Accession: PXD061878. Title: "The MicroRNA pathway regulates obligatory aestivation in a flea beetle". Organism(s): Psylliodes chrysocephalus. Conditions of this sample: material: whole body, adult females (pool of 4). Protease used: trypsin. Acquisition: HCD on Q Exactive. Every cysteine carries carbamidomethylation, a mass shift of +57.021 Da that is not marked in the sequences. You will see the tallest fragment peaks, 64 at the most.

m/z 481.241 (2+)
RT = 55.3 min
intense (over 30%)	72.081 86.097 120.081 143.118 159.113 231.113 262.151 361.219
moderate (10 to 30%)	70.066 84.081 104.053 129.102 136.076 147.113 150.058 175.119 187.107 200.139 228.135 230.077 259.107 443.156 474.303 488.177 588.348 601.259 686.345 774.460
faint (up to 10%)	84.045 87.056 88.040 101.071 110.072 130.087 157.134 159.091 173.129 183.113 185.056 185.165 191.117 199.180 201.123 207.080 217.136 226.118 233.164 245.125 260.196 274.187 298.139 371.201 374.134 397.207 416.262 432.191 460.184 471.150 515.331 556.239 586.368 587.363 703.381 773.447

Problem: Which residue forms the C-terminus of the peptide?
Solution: The residue is arginine (R).

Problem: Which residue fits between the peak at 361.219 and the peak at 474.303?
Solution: The spacing of 113.084 matches leucine or isoleucine (L/I), whose residue mass is 113.084.

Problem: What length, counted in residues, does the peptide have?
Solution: 8 residues.

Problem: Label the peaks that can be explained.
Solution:
175.119: y1 +R
262.151: y2 +S
361.219: y3 +V
474.303: y4 +L
588.348: y5 +N
259.107: b2 +[Gln->pyro-Glu]-QF
374.134: b3 +D
488.177: b4 +N
601.259: b5 +L
245.125: y2-NH3
686.345: y6-NH3
471.150: b4-NH3
84.045: a1
231.113: a2
460.184: a4
159.113: internal-VS-CO
187.107: internal-VS
200.139: internal-NL-CO
228.135: internal-NL
230.077: internal-DN
72.081: Imm-V
86.097: Imm-L/I
87.056: Imm-N
88.040: Imm-D
101.071: Imm-Q
120.081: Imm-F

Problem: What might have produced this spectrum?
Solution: [Gln->pyro-Glu]-QFDNLVSR - confident, 99%

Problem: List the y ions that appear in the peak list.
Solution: y1, y2, y3, y4 and y5.

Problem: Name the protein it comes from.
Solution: Presequence protease, mitochondrial (PSYICH_LOCUS6277, A0A9P0CNM9), residues 636 to 643.